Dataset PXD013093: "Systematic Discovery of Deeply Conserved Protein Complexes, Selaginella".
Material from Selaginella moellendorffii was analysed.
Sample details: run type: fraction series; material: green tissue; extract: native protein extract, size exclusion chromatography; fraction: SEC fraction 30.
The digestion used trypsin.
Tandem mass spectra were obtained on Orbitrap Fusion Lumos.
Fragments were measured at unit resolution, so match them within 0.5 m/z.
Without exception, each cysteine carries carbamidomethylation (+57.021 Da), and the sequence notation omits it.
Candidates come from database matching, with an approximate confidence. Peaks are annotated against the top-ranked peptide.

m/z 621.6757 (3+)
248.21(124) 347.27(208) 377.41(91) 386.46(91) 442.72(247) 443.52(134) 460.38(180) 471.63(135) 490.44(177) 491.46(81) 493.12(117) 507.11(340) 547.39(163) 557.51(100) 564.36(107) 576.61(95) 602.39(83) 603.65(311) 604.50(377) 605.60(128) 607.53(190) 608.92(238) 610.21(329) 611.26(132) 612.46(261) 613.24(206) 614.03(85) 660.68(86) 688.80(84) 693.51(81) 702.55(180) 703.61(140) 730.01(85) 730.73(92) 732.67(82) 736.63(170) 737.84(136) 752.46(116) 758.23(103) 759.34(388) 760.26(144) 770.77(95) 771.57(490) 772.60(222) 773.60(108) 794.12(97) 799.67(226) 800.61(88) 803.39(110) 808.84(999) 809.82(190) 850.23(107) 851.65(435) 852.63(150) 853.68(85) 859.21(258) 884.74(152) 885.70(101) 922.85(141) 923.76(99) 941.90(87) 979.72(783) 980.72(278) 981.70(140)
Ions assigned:
y2 +TK	248.21
y3 +V	347.27
y4 +L	460.38
y5 +F	607.53
y6 +E	736.63
y7 +D	851.65
y9 +GA	979.72
y9++	490.44
y11++ +LL	603.65
b5	557.51
b7 +TL	771.57
b7++	386.46
b8 +L	884.74
b9++ +G	471.63
b10++ +A	507.11
b11++ +D	564.36
b13++ +EF	702.55
b14++ +L	759.34
b15++ +V	808.84
b16++ or y16-H2O++	859.21
b7 isotope	772.60
y7 isotope	852.63
b8 isotope	885.70
y9 isotope	980.72
Proposed peptides:
1. KEDALTLLGADEFLVTK [secure, 99%]
Modifications: none; Molecular formula: C84H139N19O28; Calculated monoisotopic mass: 1862.0037 Da; Precursor mass error: +0.8 ppm; Share of listed intensity explained: 54%; Backbone bonds with an ion: 11 of 16; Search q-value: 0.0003